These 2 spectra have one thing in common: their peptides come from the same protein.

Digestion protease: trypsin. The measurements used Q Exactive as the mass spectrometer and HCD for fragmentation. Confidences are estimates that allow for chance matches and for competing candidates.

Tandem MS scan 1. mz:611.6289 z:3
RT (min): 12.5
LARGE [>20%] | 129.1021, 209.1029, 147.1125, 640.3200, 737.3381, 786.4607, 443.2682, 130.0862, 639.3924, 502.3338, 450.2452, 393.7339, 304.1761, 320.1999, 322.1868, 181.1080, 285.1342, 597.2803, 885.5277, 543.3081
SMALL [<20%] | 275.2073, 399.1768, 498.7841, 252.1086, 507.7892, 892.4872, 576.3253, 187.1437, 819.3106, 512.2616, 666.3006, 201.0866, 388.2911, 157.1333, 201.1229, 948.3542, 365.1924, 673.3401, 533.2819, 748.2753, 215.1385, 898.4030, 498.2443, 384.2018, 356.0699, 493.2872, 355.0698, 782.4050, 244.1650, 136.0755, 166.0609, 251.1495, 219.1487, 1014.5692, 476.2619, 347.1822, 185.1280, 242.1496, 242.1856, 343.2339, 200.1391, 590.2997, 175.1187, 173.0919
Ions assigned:
147.1125,y1 +K
275.2073,y2 +K
388.2911,y3 +L
502.3338,y4 +N
639.3924,y5 +H
320.1999,y5^2
786.4607,y6 +F
393.7339,y6^2
885.5277,y7 +V
443.2682,y7^2
1014.5692,y8 +E
507.7892,y8^2
543.3081,y9^2 +A
209.1029,b2 +HA
322.1868,b3 +L
450.2452,b4 +Q
597.2803,b5 +M[Oxidation]
748.2753,b6 +C[Trioxidation]
819.3106,b7 +A
948.3542,b8 +E
129.1021,y1-H2O
130.0862,y1-NH3
498.7841,y8-H2O^2
304.1761,b3-H2O
533.2819,b5-CH4SO
181.1080,a2
590.2997,precursor-CH4SO^3
157.1333,int AL-CO
173.0919,int AE-CO
185.1280,int AL
201.0866,int AE
242.1496,int LQ
242.1856,int LK
252.1086,int HN
285.1342,int FH
365.1924,int HNL
384.2018,int VFH
399.1768,int FHN
493.2872,int HNLK
498.2443,int VFHN
512.2616,int FHNL
ID: HALQM[Oxidation]C[Trioxidation]AEVFHNLKK 90%

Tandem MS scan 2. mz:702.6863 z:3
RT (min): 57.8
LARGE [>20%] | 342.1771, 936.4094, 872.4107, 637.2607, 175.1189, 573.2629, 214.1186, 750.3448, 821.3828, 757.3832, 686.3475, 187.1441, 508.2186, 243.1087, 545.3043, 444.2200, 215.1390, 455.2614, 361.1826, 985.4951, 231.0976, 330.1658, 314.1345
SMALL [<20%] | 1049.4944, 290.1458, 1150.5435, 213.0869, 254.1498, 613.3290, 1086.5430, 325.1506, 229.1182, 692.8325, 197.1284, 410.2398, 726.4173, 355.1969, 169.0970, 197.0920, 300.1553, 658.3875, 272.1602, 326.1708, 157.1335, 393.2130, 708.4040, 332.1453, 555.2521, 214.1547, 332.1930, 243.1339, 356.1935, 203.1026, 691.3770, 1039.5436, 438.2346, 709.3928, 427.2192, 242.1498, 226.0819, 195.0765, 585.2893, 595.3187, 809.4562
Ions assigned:
175.1189,y1 +R
290.1458,y2 +N[Deamidated]
361.1826,y3 +A
508.2186,y4 +M[Oxidation]
637.2607,y5 +E
750.3448,y6 +I
821.3828,y7 +A
936.4094,y8 +D
1049.4944,y9 +L
1150.5435,y10 +T
214.1186,b2 +VN
342.1771,b3 +Q
455.2614,b4 +I
613.3290,b6 +GT
726.4173,b7 +L
444.2200,y4-CH4SO
573.2629,y5-CH4SO
686.3475,y6-CH4SO
757.3832,y7-CH4SO
872.4107,y8-CH4SO
985.4951,y9-CH4SO
1086.5430,y10-CH4SO
197.0920,b2-NH3
325.1506,b3-NH3
438.2346,b4-NH3
595.3187,b6-H2O
708.4040,b7-H2O
709.3928,b7-NH3
809.4562,b8-H2O
1039.5436,b10-H2O
187.1441,int TL-CO
197.1284,int TL-H2O
203.1026,int TE-CO
213.0869,int TE-H2O
214.1547,int QI-CO
215.1390,int TL
229.1182,int LD
231.0976,int TE
242.1498,int QI
243.1087,int NQ
243.1339,int IE
254.1498,int IGT-H2O
272.1602,int IGT
300.1553,int LDA
314.1345,int TET-H2O
330.1658,int TLD
332.1453,int TET
356.1935,int NQI
ID: VNQIGTLTETLDAIEM[Oxidation]AN[Deamidated]R 99%

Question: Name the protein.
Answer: Enolase (eno, A3DBQ5, Acetivibrio thermocellus).

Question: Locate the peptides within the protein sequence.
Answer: HALQMCAEVFHNLKK (180-194), VNQIGTLTETLDAIEMANR (342-360).

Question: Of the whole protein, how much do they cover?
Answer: Coverage 8% (34/433 residues).